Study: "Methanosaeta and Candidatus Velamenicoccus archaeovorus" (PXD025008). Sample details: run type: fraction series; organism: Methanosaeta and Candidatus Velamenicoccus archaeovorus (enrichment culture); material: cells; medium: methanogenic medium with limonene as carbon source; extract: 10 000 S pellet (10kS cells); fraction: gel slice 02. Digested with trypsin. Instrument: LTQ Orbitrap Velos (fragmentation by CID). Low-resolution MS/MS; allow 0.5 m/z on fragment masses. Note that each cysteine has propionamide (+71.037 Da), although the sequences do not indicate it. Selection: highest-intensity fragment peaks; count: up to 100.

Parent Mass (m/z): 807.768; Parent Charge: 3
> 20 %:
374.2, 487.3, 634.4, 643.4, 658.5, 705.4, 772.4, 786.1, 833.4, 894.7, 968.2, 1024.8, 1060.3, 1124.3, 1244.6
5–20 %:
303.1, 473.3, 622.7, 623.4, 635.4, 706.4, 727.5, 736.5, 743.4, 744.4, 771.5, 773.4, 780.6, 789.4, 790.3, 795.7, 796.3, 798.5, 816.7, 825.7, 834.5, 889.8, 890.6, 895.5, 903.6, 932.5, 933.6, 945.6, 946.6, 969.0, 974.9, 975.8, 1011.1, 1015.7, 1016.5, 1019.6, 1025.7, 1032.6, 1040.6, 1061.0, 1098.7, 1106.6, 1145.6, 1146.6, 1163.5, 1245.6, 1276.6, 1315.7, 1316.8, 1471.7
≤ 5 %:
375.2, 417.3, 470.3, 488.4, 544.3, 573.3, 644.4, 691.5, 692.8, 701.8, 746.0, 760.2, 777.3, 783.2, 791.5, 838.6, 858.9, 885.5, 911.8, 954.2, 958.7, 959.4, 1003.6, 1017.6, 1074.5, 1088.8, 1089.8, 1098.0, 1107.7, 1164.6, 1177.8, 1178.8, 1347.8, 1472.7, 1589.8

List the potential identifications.
LLDMGLEPYLVASSVQAFIAQR, almost certain

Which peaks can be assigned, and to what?
y2 at 303.1; y3 at 374.2; y4 at 487.3; y5 at 634.4; y6 at 705.4; y7 at 833.4; y8 at 932.5; y9 at 1019.6; y10 at 1106.6; y12 at 1276.6; y15^2 at 825.7; y19^2 at 1040.6; y20^2 at 1098.0; b4 at 473.3; b6 at 643.4; b7 at 772.4; b10 at 1145.6; b11 at 1244.6; b12 at 1315.7; b12^2 at 658.5; b13^2 at 701.8; b17^2 at 894.7; b18^2 at 968.2; b19^2 at 1024.8; b20^2 at 1060.3; b21^2 at 1124.3; y15-H2O^2 at 816.7; b14-H2O^2 at 736.5; b15-H2O^2 at 786.1; b17-H2O^2 at 885.5; y3 isotope at 375.2; y4 isotope at 488.4; y5 isotope at 635.4; b6 isotope at 644.4; y6 isotope at 706.4; b7 isotope at 773.4; y7 isotope at 834.5; y8 isotope at 933.6; y10 isotope at 1107.7; b10 isotope at 1146.6; b11 isotope at 1245.6; b12 isotope at 1316.8

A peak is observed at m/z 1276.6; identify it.
At m/z 1276.6: y12, corresponding to the last 12 residues (VASSVQAFIAQR), charge 1+.

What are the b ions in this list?
b4, b6, b7, b10, b11, b12, b13, b17, b18, b19, b20 and b21.

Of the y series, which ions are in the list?
y2, y3, y4, y5, y6, y7, y8, y9, y10, y12, y15, y19 and y20.

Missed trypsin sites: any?
No.